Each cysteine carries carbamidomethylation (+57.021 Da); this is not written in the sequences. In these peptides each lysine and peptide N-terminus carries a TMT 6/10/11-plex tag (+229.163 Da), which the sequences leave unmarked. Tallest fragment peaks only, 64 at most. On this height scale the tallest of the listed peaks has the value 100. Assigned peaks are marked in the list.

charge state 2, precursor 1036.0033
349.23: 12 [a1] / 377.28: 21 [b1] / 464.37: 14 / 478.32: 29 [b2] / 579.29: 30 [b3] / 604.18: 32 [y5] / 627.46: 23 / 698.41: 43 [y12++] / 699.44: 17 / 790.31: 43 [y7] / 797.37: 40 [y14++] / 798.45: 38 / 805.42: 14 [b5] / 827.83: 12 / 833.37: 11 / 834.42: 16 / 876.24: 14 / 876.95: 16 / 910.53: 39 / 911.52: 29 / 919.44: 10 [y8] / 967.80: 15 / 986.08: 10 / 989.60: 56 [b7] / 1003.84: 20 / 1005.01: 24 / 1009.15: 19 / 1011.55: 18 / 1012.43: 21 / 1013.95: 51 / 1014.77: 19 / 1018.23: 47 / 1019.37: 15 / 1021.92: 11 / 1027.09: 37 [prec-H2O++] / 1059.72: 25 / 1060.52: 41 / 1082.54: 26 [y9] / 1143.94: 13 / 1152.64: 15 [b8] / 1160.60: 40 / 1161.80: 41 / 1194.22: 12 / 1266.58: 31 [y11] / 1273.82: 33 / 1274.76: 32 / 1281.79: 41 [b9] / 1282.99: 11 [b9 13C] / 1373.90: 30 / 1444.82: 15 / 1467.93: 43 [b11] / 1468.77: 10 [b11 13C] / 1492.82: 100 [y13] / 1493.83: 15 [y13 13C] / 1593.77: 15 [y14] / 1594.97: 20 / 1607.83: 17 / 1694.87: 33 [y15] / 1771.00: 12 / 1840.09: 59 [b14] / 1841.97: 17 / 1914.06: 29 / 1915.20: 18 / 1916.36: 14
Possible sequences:
  FTTPEAIYEGEWAN[Deamidated]GR, probability 95%
Chemical formula: C91[13C]4H136N21[15N]O30; Monoisotopic mass: 2069.9897 Da; Bonds covered: 10 of 15

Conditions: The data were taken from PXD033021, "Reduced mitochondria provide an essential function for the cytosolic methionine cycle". Organism: Paratrimastix pyriformis. Recorded for this sample: material: cells; tmt channels: differential centrifugation subcellular fractions (LOPIT). Protease used: trypsin. The instrument was Orbitrap Fusion, and the fragmentation method was CID. Fragment m/z values are accurate only to about 0.5.